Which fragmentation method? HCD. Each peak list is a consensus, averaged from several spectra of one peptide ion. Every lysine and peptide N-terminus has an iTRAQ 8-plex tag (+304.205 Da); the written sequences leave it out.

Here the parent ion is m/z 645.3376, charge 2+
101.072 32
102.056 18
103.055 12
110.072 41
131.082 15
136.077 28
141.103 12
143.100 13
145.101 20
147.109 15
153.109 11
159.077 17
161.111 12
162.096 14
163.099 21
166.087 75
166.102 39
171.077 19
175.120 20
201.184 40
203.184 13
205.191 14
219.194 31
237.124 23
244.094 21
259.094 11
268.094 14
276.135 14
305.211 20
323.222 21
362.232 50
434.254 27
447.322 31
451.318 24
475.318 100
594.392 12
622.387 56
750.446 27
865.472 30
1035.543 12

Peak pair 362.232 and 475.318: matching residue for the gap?
Observed difference: 113.086. Matching residue: leucine or isoleucine (L/I). Residue mass: 113.084.

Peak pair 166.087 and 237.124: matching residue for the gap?
Delta = 71.037; match: alanine (A) (residue mass 71.037).

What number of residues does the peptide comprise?
A total of 9 residues.

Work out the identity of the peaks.
y1 +F (166.09), y2 +A (237.12), b1 +G (362.23), b2 +L (475.32), b3 +F (622.39), b4 +Q (750.45), b5 +D (865.47), b7-H2O (1035.54), a2 (447.32), a3 (594.39), SA-CO internal (131.08), SA internal (159.08), QD internal (244.09), FQ internal (276.14), Imm-Q (101.07), tag ion (305.21)

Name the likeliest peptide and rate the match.
GLFQDTSAF 99%

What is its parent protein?
3-hydroxydecanoyl-[acyl-carrier-protein] dehydratase (fabA, P0A6Q3), residues 164 to 172.

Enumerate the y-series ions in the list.
y1 and y2.

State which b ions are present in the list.
b1, b2, b3, b4 and b5.

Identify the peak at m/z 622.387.
m/z 622.387: b3, the first 3 residues (GLF), charge 1+.